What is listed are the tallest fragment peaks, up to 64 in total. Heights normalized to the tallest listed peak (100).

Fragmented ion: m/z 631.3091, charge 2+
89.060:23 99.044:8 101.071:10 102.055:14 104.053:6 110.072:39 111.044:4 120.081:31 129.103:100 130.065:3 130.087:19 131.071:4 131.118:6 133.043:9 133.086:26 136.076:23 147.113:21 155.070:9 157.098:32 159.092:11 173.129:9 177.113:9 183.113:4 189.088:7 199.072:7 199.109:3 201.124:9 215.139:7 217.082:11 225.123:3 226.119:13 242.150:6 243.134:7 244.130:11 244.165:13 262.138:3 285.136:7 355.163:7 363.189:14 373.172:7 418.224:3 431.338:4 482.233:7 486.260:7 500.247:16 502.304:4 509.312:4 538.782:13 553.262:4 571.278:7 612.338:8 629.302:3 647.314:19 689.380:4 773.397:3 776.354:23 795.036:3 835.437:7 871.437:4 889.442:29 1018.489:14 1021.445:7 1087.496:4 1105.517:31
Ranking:
  [+43.0058]-ISELEFHTDK (prob. 0.99)
Protein match: PH-interacting protein (PHIP, Q8WWQ0)
Protein positions: 358-367
Protein's organism: Homo sapiens
Precursor neutral mass: 1260.604 Da
Fragment matches: {"a(1)": 129.103, "Imm-H": 110.072, "b(1)": 157.098, "y(9)": 1105.517, "Imm-F": 120.081, "y(7)": 889.442, "y(6)": 776.354, "y(1)": 147.113, "y(1)-NH3": 130.087, "y(5)": 647.314, "y(4)": 500.247, "y(8)": 1018.489, "Imm-E": 102.055, "y(3)": 363.189, "b(2)-H2O": 226.119, "int(SE)": 217.082, "b(2)": 244.130, "y(4)-H2O": 482.233, "int(FH)": 285.136, "b(3)": 373.172, "int(EL-CO)": 215.139, "int(SE-H2O)": 199.072, "int(EL)": 243.134, "int(SE-CO)": 189.088, "b(3)-H2O": 355.163, "b(4)": 486.260, "y(9)^2+": 553.262, "y(9)-H2O": 1087.496, "y(7)-H2O": 871.437, "int(EL-H2O)": 225.123, "y(5)-H2O": 629.302, "y(2)": 262.138}

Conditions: The specimen is from Homo sapiens. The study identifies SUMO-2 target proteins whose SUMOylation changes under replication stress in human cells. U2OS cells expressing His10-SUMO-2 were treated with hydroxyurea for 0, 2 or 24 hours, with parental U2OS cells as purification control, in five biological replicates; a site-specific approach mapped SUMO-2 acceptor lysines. The proteins were cleaved with trypsin. Frag. method: HCD.